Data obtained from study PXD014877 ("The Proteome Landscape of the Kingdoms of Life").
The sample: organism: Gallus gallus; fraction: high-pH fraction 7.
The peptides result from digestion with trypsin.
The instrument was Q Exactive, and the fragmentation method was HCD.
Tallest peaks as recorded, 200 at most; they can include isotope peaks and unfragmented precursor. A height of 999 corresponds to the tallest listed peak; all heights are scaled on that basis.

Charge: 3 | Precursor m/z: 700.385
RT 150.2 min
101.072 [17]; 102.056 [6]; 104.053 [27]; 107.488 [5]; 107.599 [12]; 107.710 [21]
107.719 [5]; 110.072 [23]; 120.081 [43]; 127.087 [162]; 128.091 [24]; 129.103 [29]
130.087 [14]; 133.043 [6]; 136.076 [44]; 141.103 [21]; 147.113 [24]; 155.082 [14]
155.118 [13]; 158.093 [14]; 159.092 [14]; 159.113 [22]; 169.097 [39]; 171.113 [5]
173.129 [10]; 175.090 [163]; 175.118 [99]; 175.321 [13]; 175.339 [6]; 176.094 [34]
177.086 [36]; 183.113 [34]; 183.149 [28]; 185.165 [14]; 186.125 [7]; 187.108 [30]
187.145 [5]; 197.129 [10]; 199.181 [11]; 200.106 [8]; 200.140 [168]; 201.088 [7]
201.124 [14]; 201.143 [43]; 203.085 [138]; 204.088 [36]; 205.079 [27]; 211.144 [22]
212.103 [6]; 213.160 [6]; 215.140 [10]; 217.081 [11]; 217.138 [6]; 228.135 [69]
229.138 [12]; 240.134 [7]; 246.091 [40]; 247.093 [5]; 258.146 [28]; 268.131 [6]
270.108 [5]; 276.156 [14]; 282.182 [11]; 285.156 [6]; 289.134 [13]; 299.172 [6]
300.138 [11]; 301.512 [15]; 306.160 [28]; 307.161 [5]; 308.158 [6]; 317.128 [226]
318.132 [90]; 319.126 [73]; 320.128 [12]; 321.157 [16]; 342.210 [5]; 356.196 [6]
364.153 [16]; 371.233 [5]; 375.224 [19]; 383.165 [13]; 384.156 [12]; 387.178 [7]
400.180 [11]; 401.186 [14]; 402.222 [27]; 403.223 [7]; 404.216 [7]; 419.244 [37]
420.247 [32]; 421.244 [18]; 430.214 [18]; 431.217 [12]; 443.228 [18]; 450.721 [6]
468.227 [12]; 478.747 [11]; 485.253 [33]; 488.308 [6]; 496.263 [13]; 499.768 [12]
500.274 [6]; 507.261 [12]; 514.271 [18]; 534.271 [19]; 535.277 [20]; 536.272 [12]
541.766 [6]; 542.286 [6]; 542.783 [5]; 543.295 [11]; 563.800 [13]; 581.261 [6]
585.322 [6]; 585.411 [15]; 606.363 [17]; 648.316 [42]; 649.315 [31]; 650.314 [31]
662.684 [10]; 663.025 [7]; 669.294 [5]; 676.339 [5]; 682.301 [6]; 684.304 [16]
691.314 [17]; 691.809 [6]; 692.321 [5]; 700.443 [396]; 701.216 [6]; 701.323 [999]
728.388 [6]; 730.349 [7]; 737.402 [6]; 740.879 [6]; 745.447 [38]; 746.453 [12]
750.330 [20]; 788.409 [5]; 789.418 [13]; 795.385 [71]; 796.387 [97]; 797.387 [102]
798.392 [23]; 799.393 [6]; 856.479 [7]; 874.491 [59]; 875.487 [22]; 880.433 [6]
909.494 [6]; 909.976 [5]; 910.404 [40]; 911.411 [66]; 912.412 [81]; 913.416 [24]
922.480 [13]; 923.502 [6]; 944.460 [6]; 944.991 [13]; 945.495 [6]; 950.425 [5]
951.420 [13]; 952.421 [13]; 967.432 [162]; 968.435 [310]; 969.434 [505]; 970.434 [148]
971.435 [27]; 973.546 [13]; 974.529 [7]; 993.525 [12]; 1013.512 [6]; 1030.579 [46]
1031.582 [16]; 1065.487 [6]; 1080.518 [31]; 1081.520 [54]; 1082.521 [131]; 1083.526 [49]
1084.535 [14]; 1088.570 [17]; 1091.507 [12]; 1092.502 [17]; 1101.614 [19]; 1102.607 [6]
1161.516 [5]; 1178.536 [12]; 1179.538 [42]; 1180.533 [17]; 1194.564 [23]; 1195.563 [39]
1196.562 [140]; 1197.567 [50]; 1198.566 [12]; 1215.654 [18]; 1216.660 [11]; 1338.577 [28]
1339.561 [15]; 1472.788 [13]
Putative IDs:
#1 IPAMTIAK(cm)NAGVEGSLIVEK (40%)
Precursor neutral mass: 2098.133 Da
Ion assignments: imm. E 102.056 | imm. M 104.053 | y1-H2O 129.103 | y1-NH3 130.087 | y1 147.113 | a2 183.149 | b2 211.144 | y2-H2O 258.146 | y2 276.156 | b3 282.182 | y3 375.224 | y4 488.308 | b5-H2O 496.263 | b9++ 499.768 | b9++ isotope 500.274 | b5 514.271 | b11++ 563.800 | y14-NH3++ 728.388 | b15-H2O++ 740.879 | y7 745.447 | y7 isotope 746.453 | y8-H2O 856.479 | y8 874.491 | y8 isotope 875.487 | y17++ 909.494 | y18++ 944.991 | y18++ isotope 945.495 | y9 973.546 | y19++ 993.525 | y10 1030.579 | y10 isotope 1031.582 | y11 1101.614 | y12 1215.654 | y12 isotope 1216.660 | y14 1472.788